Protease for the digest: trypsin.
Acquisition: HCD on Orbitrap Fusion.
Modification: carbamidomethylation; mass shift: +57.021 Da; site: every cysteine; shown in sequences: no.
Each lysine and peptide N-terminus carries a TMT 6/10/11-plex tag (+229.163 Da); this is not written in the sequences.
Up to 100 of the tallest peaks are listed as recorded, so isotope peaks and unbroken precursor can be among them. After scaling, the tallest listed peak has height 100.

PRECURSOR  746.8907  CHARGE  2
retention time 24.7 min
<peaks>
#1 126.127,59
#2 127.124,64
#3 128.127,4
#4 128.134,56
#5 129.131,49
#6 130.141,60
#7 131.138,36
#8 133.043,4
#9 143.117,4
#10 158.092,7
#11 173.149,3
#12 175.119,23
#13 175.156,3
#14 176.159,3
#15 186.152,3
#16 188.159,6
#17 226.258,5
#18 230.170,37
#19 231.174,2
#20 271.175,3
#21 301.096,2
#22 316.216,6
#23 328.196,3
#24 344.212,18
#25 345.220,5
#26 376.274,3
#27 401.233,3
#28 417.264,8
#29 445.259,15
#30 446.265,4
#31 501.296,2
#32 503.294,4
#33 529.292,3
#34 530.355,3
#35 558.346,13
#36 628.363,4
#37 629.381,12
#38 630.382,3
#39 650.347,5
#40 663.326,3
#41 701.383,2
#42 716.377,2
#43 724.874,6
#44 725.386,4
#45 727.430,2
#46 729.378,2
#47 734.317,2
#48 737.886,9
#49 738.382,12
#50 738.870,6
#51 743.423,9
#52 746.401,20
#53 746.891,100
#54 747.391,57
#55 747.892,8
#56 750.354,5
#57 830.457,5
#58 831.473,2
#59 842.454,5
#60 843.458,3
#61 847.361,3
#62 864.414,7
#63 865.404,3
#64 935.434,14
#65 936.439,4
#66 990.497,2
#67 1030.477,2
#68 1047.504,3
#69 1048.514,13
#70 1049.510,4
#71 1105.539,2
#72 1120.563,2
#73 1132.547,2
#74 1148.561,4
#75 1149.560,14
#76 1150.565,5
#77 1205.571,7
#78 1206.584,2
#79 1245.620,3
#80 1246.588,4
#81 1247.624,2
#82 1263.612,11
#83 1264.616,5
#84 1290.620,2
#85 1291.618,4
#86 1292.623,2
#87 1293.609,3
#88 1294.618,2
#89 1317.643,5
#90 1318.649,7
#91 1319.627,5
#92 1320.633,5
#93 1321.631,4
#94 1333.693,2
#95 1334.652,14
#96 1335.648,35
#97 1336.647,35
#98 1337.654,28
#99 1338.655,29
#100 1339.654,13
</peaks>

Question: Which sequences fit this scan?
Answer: NTLANSCGTGIR
Probability correct: 0.99

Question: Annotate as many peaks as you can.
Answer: 126.13 = reporter, 127.12 = reporter, 128.13 = reporter, 128.13 = reporter, 129.13 = reporter, 130.14 = reporter, 131.14 = reporter, 133.04 = C(cam) immonium, 158.09 = y1-17, 175.12 = y1, 230.17 = tag ion, 231.17 = tag ion isotope, 271.18 = y2-17, 316.22 = a1, 328.20 = y3-17, 344.21 = b1, 345.22 = y3, 417.26 = a2, 445.26 = b2, 446.27 = b2 isotope, 503.29 = y5, 530.36 = a3, 558.35 = b3, 629.38 = b4, 630.38 = b4 isotope, 663.33 = y6, 737.89 = precursor-18^2, 738.38 = precursor-17^2, 743.42 = b5, 746.89 = precursor^2, 747.39 = precursor^2 isotope, 747.89 = precursor^2 2nd isotope, 750.35 = y7, 830.46 = b6, 847.36 = y8-17, 864.41 = y8, 935.43 = y9, 936.44 = y9 isotope, 990.50 = b7, 1030.48 = b8-17, 1047.50 = b8, 1048.51 = y10, 1049.51 = y10 isotope, 1120.56 = a9, 1132.55 = y11-17, 1148.56 = b9, 1149.56 = y11, 1150.57 = y11 isotope, 1205.57 = b10, 1206.58 = b10 isotope, 1318.65 = b11

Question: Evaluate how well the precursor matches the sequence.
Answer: The theoretical value, m/z 746.8906, yields a relative error of +0.1 ppm.

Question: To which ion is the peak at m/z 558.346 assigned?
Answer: Assignment for m/z 558.346: b3, i.e. the first 3 residues (NTL), charge 1+.

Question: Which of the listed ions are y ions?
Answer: y1, y3, y5, y6, y7, y8, y9, y10 and y11.

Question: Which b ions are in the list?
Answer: b1, b2, b3, b4, b5, b6, b7, b8, b9, b10 and b11.